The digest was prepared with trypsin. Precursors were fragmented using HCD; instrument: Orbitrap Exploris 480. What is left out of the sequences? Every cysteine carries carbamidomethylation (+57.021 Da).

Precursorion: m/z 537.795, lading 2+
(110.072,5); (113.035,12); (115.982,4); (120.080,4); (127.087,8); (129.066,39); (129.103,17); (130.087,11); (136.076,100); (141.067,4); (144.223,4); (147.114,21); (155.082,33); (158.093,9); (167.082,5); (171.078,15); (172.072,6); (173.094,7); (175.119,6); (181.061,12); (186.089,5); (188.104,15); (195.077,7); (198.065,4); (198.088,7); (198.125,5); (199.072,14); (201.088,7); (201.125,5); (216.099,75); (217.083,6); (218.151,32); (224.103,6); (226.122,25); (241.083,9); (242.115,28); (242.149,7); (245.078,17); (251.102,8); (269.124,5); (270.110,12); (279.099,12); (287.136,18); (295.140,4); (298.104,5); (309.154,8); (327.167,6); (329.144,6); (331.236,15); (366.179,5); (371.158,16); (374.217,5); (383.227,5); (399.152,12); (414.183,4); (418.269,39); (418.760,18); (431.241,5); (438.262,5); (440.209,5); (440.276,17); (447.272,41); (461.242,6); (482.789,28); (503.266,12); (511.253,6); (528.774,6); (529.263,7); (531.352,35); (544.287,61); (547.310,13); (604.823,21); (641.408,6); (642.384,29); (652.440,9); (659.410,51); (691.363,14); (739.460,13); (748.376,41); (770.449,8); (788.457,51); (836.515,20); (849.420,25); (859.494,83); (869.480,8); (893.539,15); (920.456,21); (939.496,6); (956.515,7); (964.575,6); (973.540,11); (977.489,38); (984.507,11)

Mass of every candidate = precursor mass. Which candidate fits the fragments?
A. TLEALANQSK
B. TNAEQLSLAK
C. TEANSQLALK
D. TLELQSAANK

Option: B; peptide: TNAEQLSLAK. How many b and y ions match? 2 for A, 11 for B, 4 for C and 2 for D.

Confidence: secure
Fragment assignments: y1-H2O+ at 129.103 | y1-NH3+ at 130.087 | y1+ at 147.114 | a2+ at 188.104 | b2-H2O+ at 198.088 | b2-NH3+ at 199.072 | y2-NH3+ at 201.125 | b2+ at 216.099 | y2+ at 218.151 | b3-H2O+ at 269.124 | b3-NH3+ at 270.110 | b3+ at 287.136 | y3+ at 331.236 | b4-NH3+ at 399.152 | y4+ at 418.269 | y5+ at 531.352 | y6-H2O+ at 641.408 | y6-NH3+ at 642.384 | y6+ at 659.410 | y7-H2O+ at 770.449 | y7+ at 788.457 | y8+ at 859.494 | y9-NH3+ at 956.515 | y9+ at 973.540